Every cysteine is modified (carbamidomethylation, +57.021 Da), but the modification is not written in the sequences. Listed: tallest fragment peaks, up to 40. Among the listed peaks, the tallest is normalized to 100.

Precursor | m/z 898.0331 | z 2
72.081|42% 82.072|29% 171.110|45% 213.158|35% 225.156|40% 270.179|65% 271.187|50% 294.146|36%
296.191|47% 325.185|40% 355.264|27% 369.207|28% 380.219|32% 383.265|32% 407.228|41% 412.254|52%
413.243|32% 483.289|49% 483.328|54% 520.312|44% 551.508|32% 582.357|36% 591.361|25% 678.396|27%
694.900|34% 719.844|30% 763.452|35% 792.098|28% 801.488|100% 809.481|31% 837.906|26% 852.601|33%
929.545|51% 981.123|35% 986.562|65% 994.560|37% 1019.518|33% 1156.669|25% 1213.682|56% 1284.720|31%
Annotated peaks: 294.146 -> y2 +M[Oxidation]K; 407.228 -> y3 +L; 520.312 -> y4 +L; 591.361 -> y5 +A; 801.488 -> y7 +PL; 929.545 -> y8 +Q; 986.562 -> y9 +G; 1156.669 -> y11 +GI; 1213.682 -> y12 +G; 1284.720 -> y13 +A; 678.396 -> y14++ +A; 763.452 -> y16++ +LG; 171.110 -> b2 +VA; 270.179 -> b3 +V; 383.265 -> b4 +L; 582.357 -> b7 +GAA; 809.481 -> b10 +GGI; 994.560 -> b12 +GQ; 213.158 -> int. VL; 72.081 -> V immonium
Putative IDs: {"VAVLGAAGGIGQPLALLM[Oxidation]K": "99%"}
Mods: oxidation on M18 | Calculated monoisotopic mass: 1794.0437 Da | Precursor error: +4.4 ppm | Share of listed intensity explained: 54% | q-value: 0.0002 | Measured neutral mass: 1794.052 Da

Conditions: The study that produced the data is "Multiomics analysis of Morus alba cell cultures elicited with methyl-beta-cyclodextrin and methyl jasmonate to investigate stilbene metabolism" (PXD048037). Sample: Morus alba. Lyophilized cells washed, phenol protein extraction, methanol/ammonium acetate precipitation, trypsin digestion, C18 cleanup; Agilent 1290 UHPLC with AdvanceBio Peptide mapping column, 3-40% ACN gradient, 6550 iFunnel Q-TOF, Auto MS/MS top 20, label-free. Conditions of this sample: material: suspension culture cells; extract: total protein, phenol extraction, tryptic digest. Proteins were subjected to digestion with trypsin. Note that the data were acquired on 6550 iFunnel Q-TOF LC/MS with CID fragmentation.